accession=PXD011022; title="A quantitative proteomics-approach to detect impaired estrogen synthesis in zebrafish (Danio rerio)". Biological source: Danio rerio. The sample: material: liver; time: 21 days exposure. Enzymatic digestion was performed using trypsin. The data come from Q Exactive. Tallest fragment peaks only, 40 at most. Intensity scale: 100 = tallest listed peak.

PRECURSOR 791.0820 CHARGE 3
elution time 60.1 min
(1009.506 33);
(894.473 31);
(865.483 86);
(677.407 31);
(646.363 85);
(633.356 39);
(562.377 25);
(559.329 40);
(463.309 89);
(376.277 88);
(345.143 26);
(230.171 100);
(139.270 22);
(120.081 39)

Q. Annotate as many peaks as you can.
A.
mz,ion
120.081,imm(F)
230.171,intact tag
345.143,internal TDQ
376.277,y1
463.309,y2
559.329,b3
562.377,y3
646.363,b4
677.407,y4
865.483,y6
894.473,b6
1009.506,b7

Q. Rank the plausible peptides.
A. [+229.1629]-LSESFTDQAAQVTSDVSK[+229.1629]
Chance of being right: 99%

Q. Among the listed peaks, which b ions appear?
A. b3, b4, b6 and b7.

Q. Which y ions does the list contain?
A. y1, y2, y3, y4 and y6.

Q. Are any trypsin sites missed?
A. The peptide contains none.

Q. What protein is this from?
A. Dihydropteridine reductase (qdpra, A7YT77), residues 50 to 67.